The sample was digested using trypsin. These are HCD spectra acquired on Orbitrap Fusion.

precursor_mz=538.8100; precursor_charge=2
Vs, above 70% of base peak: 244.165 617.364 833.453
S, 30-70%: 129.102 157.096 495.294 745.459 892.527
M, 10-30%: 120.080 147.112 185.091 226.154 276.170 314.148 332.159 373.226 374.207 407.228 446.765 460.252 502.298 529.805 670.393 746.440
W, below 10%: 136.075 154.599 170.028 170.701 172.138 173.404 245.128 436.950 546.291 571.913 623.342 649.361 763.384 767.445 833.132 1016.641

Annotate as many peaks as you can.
{"y1": 147.112, "y2": 244.165, "y3": 407.228, "y5": 617.364, "y6": 745.459, "y7": 892.527, "y7++": 446.765, "y8++": 495.294, "b2": 185.091, "b3": 332.159, "b4": 460.252, "b6": 670.393, "b7": 833.453, "y1-H2O": 129.102, "y2-H2O": 226.154, "y4-H2O": 502.298, "b3-H2O": 314.148, "a2": 157.096, "p-H2O++": 529.805, "internal PF": 245.128, "internal FK": 276.170, "internal PLY": 374.207, "F immonium": 120.080, "Y immonium": 136.075}

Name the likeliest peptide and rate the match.
SPFKPLYPK
Chance of being right: 99%